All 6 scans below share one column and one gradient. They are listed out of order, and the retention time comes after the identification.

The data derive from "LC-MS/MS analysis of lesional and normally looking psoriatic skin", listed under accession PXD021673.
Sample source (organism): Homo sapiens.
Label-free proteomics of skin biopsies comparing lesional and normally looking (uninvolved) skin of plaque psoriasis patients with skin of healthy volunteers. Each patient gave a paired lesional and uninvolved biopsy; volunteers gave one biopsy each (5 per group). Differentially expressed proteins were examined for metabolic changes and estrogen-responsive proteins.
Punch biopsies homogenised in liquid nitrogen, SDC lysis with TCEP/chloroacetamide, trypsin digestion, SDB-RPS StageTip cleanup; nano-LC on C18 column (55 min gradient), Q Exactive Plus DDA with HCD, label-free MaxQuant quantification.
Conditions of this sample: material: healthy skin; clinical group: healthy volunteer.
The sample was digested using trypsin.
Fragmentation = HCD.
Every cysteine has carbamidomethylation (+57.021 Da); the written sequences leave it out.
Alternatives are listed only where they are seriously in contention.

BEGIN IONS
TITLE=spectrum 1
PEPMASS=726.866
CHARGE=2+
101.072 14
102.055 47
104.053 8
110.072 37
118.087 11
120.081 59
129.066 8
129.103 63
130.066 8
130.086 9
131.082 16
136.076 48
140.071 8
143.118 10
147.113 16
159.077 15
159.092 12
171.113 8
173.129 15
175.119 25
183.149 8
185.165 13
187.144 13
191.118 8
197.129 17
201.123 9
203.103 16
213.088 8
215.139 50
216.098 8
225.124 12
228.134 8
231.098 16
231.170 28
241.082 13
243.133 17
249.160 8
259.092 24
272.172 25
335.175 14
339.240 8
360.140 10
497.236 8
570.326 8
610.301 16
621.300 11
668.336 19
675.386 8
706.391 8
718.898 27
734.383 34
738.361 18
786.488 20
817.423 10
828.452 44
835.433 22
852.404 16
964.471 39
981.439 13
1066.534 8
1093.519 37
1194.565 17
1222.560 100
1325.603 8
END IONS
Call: FRSETITEEELV (firm, 99%)
Assignments:
102.06  Imm-E
118.09  y1
120.08  Imm-F
231.17  y2
360.14  internal TEE
621.30  b5
706.39  a6
734.38  b6
817.42  b7-H2O
835.43  b7
964.47  b8
1093.52  b9
1194.57  a10
1222.56  b10
RT (min): 53.8

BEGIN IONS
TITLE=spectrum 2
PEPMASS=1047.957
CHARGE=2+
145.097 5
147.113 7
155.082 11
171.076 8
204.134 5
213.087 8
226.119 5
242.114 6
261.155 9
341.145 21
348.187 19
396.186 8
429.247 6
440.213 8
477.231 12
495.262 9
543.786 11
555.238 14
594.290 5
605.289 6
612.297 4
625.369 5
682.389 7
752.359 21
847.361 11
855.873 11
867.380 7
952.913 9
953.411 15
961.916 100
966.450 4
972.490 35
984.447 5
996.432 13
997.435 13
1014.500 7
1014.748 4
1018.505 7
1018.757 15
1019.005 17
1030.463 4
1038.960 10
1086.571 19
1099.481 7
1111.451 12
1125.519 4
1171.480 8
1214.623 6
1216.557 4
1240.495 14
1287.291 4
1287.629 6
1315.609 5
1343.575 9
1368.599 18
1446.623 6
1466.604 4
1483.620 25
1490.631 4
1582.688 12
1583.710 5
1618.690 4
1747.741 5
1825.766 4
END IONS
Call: TAPDQVDKEDEDFQESNK (firm, 99%)
Assignments:
145.10  a2
147.11  y1
155.08  b2-H2O
213.09  internal PD
261.16  y2
341.15  internal PDQ
348.19  y3
440.21  internal PDQV
477.23  y4
555.24  internal PDQVD
594.29  b6-H2O
605.29  y5
612.30  b6
752.36  y6
847.36  y14-NH3^2
855.87  y14^2
867.38  y7
952.91  y16-H2O^2
953.41  y16-NH3^2
961.92  y16^2
966.45  b9-H2O
996.43  y8
997.44  y17^2
1038.96  precursor-H2O^2
1099.48  b10
1111.45  y9
1240.50  y10
1343.58  b12
1368.60  y11
1466.60  y12-NH3
1483.62  y12
1490.63  b13
1582.69  y13
1618.69  b14
1747.74  b15
1825.77  y15
RT (min): 32.1

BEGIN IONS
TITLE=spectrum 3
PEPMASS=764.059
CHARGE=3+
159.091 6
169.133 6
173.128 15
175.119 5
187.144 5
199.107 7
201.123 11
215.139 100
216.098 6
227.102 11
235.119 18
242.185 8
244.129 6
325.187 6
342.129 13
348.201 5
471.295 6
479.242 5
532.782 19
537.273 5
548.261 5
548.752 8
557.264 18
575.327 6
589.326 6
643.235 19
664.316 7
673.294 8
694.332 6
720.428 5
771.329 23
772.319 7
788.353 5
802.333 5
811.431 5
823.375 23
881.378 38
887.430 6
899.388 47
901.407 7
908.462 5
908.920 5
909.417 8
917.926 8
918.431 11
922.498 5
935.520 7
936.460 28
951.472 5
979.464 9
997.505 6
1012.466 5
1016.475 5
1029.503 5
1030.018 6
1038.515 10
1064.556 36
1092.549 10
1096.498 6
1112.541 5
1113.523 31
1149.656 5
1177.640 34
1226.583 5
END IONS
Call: IKPHLMSQELPEDWDKQPV (firm, 99%)
Assignments:
159.09  Imm-W
199.11  internal PE-CO
215.14  y2
216.10  internal SQ
227.10  internal PE
235.12  internal PH
242.19  b2
244.13  internal DK
325.19  y3-H2O
342.13  internal PED
348.20  internal PHL
471.30  y4
479.24  internal PHLM
532.78  b9^2
548.26  y9-H2O^2
548.75  y9-NH3^2
557.26  y9^2
589.33  b10^2
643.24  internal PEDWD
694.33  internal PHLMSQ
720.43  b6
771.33  internal PEDWDK
887.43  y7
935.52  b8
1016.48  y8
1029.50  b17-H2O^2
1030.02  b17-NH3^2
1038.52  b17^2
1064.56  b9
1096.50  y9-NH3
1113.52  y9
1177.64  b10
1226.58  y10
RT (min): 52.9

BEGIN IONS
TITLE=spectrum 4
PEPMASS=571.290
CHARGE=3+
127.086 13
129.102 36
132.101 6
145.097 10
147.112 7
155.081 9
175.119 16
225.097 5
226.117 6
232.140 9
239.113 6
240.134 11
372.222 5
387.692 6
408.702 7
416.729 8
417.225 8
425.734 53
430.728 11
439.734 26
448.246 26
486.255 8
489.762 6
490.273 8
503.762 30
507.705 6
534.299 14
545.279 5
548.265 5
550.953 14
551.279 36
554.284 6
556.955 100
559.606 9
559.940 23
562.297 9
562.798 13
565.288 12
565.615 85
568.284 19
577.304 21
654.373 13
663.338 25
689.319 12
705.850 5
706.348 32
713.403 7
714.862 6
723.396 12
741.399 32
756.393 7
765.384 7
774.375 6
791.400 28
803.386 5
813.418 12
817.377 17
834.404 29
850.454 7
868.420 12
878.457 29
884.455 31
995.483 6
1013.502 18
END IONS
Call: AGLRQQSHQESTR[Deamidated]GR (good, 90%)
Assignments:
175.12  y1
232.14  y2
408.70  y7-H2O^2
430.73  b8-H2O^2
439.73  b8^2
490.27  y4
503.76  b9^2
565.29  precursor-H2O^3
565.62  precursor-NH3^3
568.28  b10^2
577.30  y5
654.37  b6
689.32  y6-NH3
706.35  y6
713.40  a7
723.40  b7-H2O
741.40  b7
817.38  y7-NH3
834.40  y7
878.46  b8
RT (min): 18.9

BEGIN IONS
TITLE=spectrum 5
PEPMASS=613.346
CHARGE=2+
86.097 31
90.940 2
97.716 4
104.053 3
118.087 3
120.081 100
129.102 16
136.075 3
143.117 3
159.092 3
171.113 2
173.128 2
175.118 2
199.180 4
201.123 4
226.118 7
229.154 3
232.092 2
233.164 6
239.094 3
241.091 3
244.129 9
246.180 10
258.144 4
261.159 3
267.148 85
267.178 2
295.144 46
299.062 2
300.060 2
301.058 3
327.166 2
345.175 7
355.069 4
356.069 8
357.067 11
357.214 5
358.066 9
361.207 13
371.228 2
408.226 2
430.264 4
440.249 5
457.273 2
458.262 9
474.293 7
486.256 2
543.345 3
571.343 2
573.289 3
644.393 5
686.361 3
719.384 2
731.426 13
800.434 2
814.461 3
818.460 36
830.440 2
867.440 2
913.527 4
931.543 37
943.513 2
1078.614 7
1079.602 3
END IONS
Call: FFLSSGLIDKV (firm, 99%)
Assignments:
86.10  Imm-L/I
118.09  y1
120.08  Imm-F
143.12  internal GL-CO
171.11  internal GL
173.13  internal LS-CO
201.12  internal LS
229.15  y2-NH3
232.09  internal SSG
233.16  internal FL-CO
244.13  internal DK
246.18  y2
258.14  internal SGL
261.16  internal FL
267.15  a2
295.14  b2
345.18  internal LSSG
357.21  y7-H2O^2
361.21  y3
371.23  internal SGLI
408.23  b3
474.29  y4
644.39  y6
731.43  y7
818.46  y8
913.53  y9-H2O
931.54  y9
1078.61  y10
RT (min): 68.0

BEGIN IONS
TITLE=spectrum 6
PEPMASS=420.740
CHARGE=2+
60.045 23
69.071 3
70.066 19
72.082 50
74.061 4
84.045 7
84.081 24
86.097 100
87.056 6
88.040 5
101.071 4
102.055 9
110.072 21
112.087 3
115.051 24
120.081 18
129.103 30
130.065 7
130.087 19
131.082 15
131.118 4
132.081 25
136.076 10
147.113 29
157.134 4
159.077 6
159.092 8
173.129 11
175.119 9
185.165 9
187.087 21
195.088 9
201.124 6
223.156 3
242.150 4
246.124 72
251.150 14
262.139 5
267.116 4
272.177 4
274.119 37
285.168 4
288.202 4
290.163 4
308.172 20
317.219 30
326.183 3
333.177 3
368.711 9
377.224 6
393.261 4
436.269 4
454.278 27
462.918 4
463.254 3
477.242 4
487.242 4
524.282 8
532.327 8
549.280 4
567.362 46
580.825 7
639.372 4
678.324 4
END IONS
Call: SWLHGLK (firm, 98%)
Assignments:
60.05  a1
84.08  Imm-K-NH3
86.10  Imm-L/I
110.07  Imm-H
129.10  y1-H2O
130.09  y1-NH3
147.11  y1
159.09  Imm-W
195.09  internal HG
223.16  internal LH-CO
246.12  a2
251.15  internal LH
274.12  b2
308.17  internal LHG
317.22  y3
368.71  y6-NH3^2
377.22  y6^2
436.27  y4-H2O
454.28  y4
567.36  y5
RT (min): 44.3